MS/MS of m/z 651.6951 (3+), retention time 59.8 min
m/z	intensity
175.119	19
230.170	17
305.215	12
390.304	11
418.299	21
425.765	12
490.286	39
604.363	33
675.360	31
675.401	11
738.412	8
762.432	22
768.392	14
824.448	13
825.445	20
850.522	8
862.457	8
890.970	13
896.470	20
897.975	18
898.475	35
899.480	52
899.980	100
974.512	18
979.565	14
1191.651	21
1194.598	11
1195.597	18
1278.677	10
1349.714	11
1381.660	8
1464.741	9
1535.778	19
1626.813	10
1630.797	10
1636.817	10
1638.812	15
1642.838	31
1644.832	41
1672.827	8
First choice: (tmtpro)-IADASPDEGWK(tmtpro)R
Estimated probability: 99%
Alternative assignments: none found
Mods: a TMTpro tag on the N-terminus and a TMTpro tag on K11
Chemical formula: C74[13C]14H139N19[15N]4O26
Precursor mass error: +1.1 ppm
Share of listed intensity explained: 42%
Backbone bonds with an ion: 8 of 11
Measured neutral mass: 1952.063 Da
Residues whose order the peaks leave open: P6-D7, G9-K11
Peaks accounted for: 175.119 = y1, 305.215 = tag ion, 390.304 = a1, 418.299 = b1, 425.765 = y4++, 490.286 = y5++, 604.363 = b3, 675.360 = y9++, 675.401 = b4, 762.432 = b5, 768.392 = y11++, 850.522 = y4, 974.512 = b7, 979.565 = y5, 1191.651 = y7, 1278.677 = y8, 1349.714 = y9, 1464.741 = y10, 1535.778 = y11

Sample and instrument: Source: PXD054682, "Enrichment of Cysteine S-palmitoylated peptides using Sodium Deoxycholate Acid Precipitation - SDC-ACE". Organisms in this study: Acyrthosiphon pisum and Mus musculus. Conditions of this sample: material: tissue membrane protein fraction (pooled TMT mix of six tissues); tmt channels: kidney, heart, brain, liver, brown adipose tissue, white adipose tissue (2 replicates each), tissue mixture; extract: SDC-ACE enriched de-palmitoylated peptides; method: TMTpro labelling, high pH RP fractionation, Orbitrap Exploris 480, HCD; fraction: high pH fraction 04. Cleaved with trypsin. Fragmentation mode: HCD.